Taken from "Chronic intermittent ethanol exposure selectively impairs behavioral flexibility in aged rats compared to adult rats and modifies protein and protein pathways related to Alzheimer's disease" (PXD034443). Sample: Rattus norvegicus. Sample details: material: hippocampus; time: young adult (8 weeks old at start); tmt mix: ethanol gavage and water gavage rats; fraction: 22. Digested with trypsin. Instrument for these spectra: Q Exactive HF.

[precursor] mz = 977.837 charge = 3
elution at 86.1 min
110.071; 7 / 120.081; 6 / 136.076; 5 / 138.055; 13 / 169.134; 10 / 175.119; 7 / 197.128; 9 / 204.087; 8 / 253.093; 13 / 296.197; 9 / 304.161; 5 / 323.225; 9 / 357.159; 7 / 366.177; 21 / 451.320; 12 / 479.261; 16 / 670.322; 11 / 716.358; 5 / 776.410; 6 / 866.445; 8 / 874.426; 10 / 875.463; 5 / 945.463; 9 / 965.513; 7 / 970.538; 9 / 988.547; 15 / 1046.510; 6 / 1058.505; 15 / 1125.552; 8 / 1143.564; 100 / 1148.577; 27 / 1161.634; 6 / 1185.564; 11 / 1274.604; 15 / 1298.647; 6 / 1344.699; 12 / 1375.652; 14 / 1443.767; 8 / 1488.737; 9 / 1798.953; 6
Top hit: DHILPPTTIC(+57.02)PVVLTMPTAGTSVPEER
Est. probability: 0.99
Also possible: n/a
Formula: C128H211N33O41S2 | Calculated mass: 2930.4882 Da | Bonds covered: 17 of 26 | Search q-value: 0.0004 | Precursor neutral mass: 2930.489 Da | Order not shown by the fragments: D1-H2, P5-T8, P11-V12, G20-T21, S22-E25
Marked peaks: 110.07 imm. H, 169.13 PV-CO internal, 175.12 y(1), 197.13 PV internal, 253.09 b(2), 296.20 PVV internal, 304.16 y(2), 357.16 C(+57.02)PV internal, 366.18 b(3), 479.26 b(4), 670.32 PPTTIC(+57.02) internal, 716.36 y(6), 874.43 y(8), 875.46 b(8), 945.46 y(9), 970.54 b(9)-H2O, 988.55 b(9), 1046.51 y(10), 1125.55 y(11)-H2O, 1143.56 y(11), 1148.58 b(10), 1274.60 y(12), 1344.70 b(12), 1375.65 y(13), 1443.77 b(13), 1488.74 y(14)